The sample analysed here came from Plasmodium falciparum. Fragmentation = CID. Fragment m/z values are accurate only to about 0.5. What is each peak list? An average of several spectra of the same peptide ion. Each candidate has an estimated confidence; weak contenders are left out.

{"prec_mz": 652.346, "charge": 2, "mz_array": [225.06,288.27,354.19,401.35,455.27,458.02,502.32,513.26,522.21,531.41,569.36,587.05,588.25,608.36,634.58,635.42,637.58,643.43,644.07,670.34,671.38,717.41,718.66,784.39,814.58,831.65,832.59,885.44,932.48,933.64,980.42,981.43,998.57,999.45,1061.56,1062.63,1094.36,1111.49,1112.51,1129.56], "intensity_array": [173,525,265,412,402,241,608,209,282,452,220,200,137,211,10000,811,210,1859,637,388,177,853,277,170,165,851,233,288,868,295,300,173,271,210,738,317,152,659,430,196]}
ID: EIETNTNTLIR
Chance of being right: 0.99
Alternative assignments: n/a
Modified residues: none
Cleavages seen: 8 of 10
Fragment matches:
mz,ion
288.27,y2
401.35,y3
502.32,y4
717.41,y6
831.65,y7
932.48,y8
1061.56,y9
531.41,y9++
1129.56,b10
354.19,b3-H2O
455.27,b4-H2O
569.36,b5-H2O
670.34,b6-H2O
784.39,b7-H2O
885.44,b8-H2O
998.57,b9-H2O
1111.49,b10-H2O
643.43,precursor-H2O++
832.59,y7 iso1
933.64,y8 iso1
1062.63,y9 iso1